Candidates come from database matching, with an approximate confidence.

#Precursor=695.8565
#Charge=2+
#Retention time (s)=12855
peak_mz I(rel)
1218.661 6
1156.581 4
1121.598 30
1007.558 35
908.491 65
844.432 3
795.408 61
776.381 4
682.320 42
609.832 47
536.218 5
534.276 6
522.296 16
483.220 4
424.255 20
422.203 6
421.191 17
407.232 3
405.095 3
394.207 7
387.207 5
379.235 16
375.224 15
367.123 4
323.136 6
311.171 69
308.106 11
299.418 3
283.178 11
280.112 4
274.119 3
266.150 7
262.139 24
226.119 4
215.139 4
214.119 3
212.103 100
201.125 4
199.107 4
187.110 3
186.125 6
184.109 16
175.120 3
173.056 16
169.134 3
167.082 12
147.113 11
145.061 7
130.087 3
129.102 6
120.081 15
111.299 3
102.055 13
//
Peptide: [Carbamyl]-EPNVLIC[Carbamidomethyl]FIDK - 0.99
Modifications: carbamylation on the N-terminus and carbamidomethylation on C7
Source protein: HLA class II histocompatibility antigen, DR alpha chain (HLA-DRA, P01903)
Residues: 126-136
Measured neutral mass: 1389.698 Da
Stretches of unproven order: none
Marked peaks: 102.055 Imm-E, 120.081 Imm-F, 129.102 y1-H2O, 130.087 y1-NH3, 145.061 a1, 147.113 y1, 173.056 b1, 184.109 internal-PN-CO, 186.125 internal-NV-CO, 212.103 internal-PN, 214.119 internal-NV, 262.139 y2, 280.112 internal-C[Carbamidomethyl]F-CO, 308.106 internal-C[Carbamidomethyl]F, 311.171 internal-PNV, 367.123 b3-NH3, 375.224 y3, 387.207 internal-LIC[Carbamidomethyl], 421.191 internal-IC[Carbamidomethyl]F, 424.255 internal-PNVL, 483.220 b4, 522.296 y4, 534.276 internal-LIC[Carbamidomethyl]F, 536.218 internal-C[Carbamidomethyl]FID, 609.832 y10 2+, 682.320 y5, 795.408 y6, 908.491 y7, 1007.558 y8, 1121.598 y9, 1218.661 y10

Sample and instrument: Source organism: Homo sapiens. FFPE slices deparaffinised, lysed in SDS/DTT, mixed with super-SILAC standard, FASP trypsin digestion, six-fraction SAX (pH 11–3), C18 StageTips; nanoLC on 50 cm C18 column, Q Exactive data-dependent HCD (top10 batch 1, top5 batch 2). Sample conditions: material: formalin-fixed paraffin-embedded tumor tissue; clinical group: diffuse large B-cell lymphoma; mixed: patient tumor and super-SILAC cell line standard; extract: tryptic peptides, strong anion exchange fractionation. Peptides were produced with trypsin as the protease. Acquired with HCD fragmentation.